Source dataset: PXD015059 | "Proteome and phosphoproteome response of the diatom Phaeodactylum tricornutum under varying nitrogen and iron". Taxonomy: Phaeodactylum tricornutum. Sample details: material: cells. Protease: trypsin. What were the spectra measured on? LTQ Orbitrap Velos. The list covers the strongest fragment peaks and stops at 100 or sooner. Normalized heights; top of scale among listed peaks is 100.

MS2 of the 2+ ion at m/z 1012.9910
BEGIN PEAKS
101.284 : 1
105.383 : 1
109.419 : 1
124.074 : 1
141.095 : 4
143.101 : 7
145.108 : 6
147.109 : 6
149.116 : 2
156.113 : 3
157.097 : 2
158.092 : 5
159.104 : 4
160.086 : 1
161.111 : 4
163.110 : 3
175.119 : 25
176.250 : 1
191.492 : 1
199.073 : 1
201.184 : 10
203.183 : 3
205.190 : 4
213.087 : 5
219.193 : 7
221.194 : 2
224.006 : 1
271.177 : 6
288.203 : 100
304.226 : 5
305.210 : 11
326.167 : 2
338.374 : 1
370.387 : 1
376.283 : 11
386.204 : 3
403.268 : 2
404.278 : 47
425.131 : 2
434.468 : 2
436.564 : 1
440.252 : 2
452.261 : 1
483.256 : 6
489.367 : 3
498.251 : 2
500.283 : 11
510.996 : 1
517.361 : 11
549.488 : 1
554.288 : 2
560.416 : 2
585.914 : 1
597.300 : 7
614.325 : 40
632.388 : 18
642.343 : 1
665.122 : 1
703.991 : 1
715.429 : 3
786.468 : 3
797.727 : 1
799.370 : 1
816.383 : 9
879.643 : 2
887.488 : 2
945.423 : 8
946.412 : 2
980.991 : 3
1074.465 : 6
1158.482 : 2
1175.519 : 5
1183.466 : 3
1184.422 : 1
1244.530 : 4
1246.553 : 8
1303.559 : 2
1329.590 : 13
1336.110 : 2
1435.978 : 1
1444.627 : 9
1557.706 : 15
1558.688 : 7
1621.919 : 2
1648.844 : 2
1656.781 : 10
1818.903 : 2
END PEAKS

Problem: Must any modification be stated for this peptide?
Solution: The answer is yes: an iTRAQ 8-plex tag on the N-terminus and oxidation on M4.

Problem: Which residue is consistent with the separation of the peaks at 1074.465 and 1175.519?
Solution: Delta = 101.054; match: threonine (T) (residue mass 101.048).

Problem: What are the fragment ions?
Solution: y1-NH3 at 158.09 | y1 at 175.12 | internal-PD at 213.09 | y2-NH3 at 271.18 | y2 at 288.20 | cleaved tag at 305.21 | a1 at 376.28 | y3-NH3 at 386.20 | b1 at 404.28 | y4-NH3 at 483.26 | a2 at 489.37 | y4 at 500.28 | b2 at 517.36 | y5-NH3 at 597.30 | y5 at 614.33 | b3 at 632.39 | b4-CH4SO at 715.43 | b5-CH4SO at 786.47 | y7-NH3 at 799.37 | y7 at 816.38 | y8 at 945.42 | precursor-CH4SO 2+ at 980.99 | y9 at 1074.47 | y10-NH3 at 1158.48 | y10 at 1175.52 | y11 at 1246.55 | y12-CH4SO at 1329.59 | y14-CH4SO at 1557.71

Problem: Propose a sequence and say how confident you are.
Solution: (itraq8)-VLDM(ox)ATEESDNPDLR
Estimated confidence: 0.99